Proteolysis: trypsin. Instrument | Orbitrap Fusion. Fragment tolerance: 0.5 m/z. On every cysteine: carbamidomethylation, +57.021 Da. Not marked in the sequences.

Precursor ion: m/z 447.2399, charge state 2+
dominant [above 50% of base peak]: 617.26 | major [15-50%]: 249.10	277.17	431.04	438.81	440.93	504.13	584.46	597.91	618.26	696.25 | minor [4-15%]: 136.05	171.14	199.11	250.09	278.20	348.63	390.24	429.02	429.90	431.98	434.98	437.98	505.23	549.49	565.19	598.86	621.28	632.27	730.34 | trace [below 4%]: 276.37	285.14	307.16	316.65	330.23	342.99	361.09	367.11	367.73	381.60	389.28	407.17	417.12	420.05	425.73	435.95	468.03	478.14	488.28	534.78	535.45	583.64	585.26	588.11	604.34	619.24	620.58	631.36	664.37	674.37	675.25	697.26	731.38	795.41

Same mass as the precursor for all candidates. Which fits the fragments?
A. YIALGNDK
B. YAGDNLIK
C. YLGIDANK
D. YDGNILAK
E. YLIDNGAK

Option E: YLIDNGAK. The number of matched b and y ions is 5 for A, 3 for B, 3 for C, 1 for D and 7 for E.

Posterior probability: 0.98
Peak annotations: a_2 (249.10), b_2 (277.17), b_3 (390.24), precursor-H2O(2+) (437.98), y_5 (504.13), b_4 (505.23), y_6 (617.26), y_6 iso1 (618.26)